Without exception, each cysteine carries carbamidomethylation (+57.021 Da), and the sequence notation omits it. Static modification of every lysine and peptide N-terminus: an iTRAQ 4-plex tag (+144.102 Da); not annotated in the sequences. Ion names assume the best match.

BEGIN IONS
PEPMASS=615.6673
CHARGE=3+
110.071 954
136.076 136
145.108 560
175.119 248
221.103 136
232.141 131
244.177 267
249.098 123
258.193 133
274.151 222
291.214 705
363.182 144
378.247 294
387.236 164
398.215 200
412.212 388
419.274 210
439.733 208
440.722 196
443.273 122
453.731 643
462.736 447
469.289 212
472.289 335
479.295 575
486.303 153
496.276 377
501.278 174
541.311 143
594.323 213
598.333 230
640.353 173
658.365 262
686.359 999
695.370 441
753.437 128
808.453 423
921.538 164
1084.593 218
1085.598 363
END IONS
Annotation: 291.214: y1+ +K, 378.247: y2+ +S, 479.295: y3+ +T, 594.323: y4+ +D, 695.370: y5+ +T, 808.453: y6+ +L, 921.538: y7+ +I, 274.151: b1+ +E, 387.236: b2+ +I, 501.278: b3+ +N, 686.359: b5+ +NA, 412.212: b6++ +H, 462.736: b7++ +T, 453.731: b7-H2O++, 658.365: a5+, 110.071: immonium H, 145.108: whole tag
Proposed peptides:
1. EINNAHTILTDTSK: very strong, 99%
Theoretical neutral mass: 1843.9883 Da | Share of listed intensity explained: 62% | Bonds covered: 12 of 13

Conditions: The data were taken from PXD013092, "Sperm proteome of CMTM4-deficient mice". The sample was taken from Mus musculus. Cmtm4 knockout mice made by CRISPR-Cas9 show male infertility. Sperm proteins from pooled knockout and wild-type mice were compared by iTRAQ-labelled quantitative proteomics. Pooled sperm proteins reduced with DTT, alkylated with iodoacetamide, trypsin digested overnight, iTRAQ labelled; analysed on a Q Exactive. Experimental condition: material: sperm; itraq mix: Cmtm4 knockout and wild type. Enzyme used for proteolysis: trypsin. The instrument in this experiment was Q Exactive.